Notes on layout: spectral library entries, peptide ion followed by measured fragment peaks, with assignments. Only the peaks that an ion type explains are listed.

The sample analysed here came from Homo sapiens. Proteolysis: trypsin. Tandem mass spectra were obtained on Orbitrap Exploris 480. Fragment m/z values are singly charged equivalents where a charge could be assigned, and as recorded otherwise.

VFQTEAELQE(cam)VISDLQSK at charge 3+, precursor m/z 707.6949
(185.165 9) <int VI-CO>
(201.087 5) <int EA>
(201.123 13) <int IS>
(213.087 5) <int TE-H2O>
(213.160 5) <int VI>
(216.098 4) <int QS>
(216.134 5) <y2-H2O>
(219.149 30) <a2>
(225.123 5) <int EL-H2O>
(229.118 5) <int DL>
(231.097 5) <int TE>
(234.145 22) <y2>
(242.150 20) <int LQ>
(243.134 4) <int EL>
(247.144 13) <b2>
(258.145 5) <int E(cam)V-CO>
(276.134 8) <int FQ>
(286.139 5) <int E(cam)V>
(298.139 5) <int ISD-H2O>
(302.135 5) <int TEA>
(315.131 5) <int QE(cam)>
(316.150 13) <int ISD>
(344.193 7) <y3-H2O>
(345.177 11) <y3-NH3>
(362.203 15) <y3>
(375.203 12) <b3>
(395.719 6) <y7^2>
(415.217 4) <int VISD>
(428.214 5) <int LQE(cam)>
(431.178 5) <int TEAE>
(444.208 6) <int SDLQ>
(475.287 20) <y4>
(476.251 4) <b4>
(587.284 4) <b5-H2O>
(590.314 17) <y5>
(676.332 9) <b6>
(677.346 84) <y6>
(787.365 9) <b7-H2O>
(790.430 100) <y7>
(805.371 25) <b7>
(889.498 44) <y8>
(900.446 5) <b8-H2O>
(918.459 8) <b8>
(1046.515 15) <b9>
(1075.566 24) <y9>
(1203.622 7) <y10>
(1232.578 9) <b10>
(1233.582 9) <b10 M+1>
Conf.: probable, 90%